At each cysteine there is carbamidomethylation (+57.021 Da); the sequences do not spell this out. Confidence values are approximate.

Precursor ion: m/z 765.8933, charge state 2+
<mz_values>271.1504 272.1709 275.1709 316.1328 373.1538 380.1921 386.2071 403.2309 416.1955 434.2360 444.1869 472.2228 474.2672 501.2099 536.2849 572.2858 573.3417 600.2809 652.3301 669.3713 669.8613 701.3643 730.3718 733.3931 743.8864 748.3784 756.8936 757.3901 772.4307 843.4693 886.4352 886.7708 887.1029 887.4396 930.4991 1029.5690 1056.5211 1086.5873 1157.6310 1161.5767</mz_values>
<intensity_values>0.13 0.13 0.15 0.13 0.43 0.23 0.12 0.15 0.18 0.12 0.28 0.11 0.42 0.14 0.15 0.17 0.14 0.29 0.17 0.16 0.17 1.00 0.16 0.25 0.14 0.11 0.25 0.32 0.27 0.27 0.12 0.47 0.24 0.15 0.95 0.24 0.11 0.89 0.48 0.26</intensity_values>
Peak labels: y(4) (434.2360), y(11) (1161.5767), b(3) (271.1504), y(11)-H2O^2+ (572.2858), precursor-H2O^2+ (756.8936), precursor-NH3^2+ (757.3901)
Candidate sequences: {"GGRVPELTGTESTAR": "60%"}
Observed mass: 1529.772 Da

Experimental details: This one is from Myxococcus xanthus DK 1622. Recorded for this sample: strain: DK1622 background; material: cells. Protease used: trypsin. The instrument was Orbitrap Exploris 480, and the fragmentation method was HCD.